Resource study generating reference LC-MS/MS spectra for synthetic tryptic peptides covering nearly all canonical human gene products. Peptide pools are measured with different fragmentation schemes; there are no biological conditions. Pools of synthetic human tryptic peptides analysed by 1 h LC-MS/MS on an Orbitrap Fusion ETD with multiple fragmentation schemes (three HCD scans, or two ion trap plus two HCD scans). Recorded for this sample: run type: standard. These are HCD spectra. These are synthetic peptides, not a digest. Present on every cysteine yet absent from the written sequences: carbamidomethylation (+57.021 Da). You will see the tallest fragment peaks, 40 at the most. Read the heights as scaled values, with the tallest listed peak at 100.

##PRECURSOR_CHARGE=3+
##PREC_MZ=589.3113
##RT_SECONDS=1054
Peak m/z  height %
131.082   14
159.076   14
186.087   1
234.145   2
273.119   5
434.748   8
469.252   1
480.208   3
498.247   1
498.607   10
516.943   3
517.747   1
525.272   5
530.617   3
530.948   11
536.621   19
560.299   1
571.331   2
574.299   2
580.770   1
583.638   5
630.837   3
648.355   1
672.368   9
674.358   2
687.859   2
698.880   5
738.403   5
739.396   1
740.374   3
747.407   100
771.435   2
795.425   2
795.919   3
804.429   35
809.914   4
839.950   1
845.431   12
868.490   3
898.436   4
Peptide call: SANPTRPSSPVTSHISK
Conf.: 99%
Theoretical neutral mass: 1764.9119 Da
Precursor mass error: +0.1 ppm
Residues the ladder does not order: R6-S9, T12-I15, S16-K17
Marked peaks: y14^2 at 747.407, y15^2 at 804.429, y15^3 at 536.621, b2 at 159.076, a2 at 131.082, y14^3 at 498.607, y6 at 672.368, y8^2 at 434.748, y13^2 at 698.880, b3 at 273.119, y14-18^2 at 738.403, prec-17^3 at 583.638, b9 at 898.436, y15-17^2 at 795.919, y8 at 868.490, y2 at 234.145, y15-18^2 at 795.425, y7 at 771.435, y16^3 at 560.299, int NPTR at 469.252, y12^2 at 648.355, y16^2 at 839.950, int AN at 186.087, b10^2 at 498.247